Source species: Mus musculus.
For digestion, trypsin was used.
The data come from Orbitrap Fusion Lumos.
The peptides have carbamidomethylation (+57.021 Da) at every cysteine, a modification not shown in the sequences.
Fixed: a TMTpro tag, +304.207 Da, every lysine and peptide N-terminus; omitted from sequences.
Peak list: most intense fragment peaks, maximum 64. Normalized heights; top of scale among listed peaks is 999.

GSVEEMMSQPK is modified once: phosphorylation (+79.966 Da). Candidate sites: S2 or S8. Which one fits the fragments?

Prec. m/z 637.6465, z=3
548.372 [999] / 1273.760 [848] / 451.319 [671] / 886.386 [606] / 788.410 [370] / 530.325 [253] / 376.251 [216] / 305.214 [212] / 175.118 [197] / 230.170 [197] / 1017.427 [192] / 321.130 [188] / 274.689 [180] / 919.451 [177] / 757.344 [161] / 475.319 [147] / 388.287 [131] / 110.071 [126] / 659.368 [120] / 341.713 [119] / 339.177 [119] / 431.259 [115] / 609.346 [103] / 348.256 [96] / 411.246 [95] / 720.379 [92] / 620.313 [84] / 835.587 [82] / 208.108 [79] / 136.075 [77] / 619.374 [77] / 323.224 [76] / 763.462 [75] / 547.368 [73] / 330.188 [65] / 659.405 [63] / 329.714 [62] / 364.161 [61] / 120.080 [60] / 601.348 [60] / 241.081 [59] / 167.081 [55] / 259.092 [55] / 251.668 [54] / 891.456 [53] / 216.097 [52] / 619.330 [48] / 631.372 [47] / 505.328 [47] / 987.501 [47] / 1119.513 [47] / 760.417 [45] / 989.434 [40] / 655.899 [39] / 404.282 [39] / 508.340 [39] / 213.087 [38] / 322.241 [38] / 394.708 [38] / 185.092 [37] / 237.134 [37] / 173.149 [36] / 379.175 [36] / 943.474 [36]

The modified site is S2, giving GS[Phospho]VEEMMSQPK. Agreement with b_4 at 757.344, b_5 at 886.386 and b_6 at 1017.427 is found for S2 but not for S8.

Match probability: 0.99
Fragment annotation: y_1 at 451.319, y_2 at 548.372, y_2 2+ at 274.689, y_4 at 763.462, b_4 at 757.344, b_5 at 886.386, b_6 at 1017.427, y_3-NH3 at 659.405, b_2-H3PO4 at 431.259, b_3-H3PO4 at 530.325, b_4-H3PO4 at 659.368, b_5-H3PO4 at 788.410, b_6-H3PO4 at 919.451, a_6 at 989.434, int(SQ) at 216.097, int(EE-H2O) at 241.081, int(EE) at 259.092, intact tag at 305.214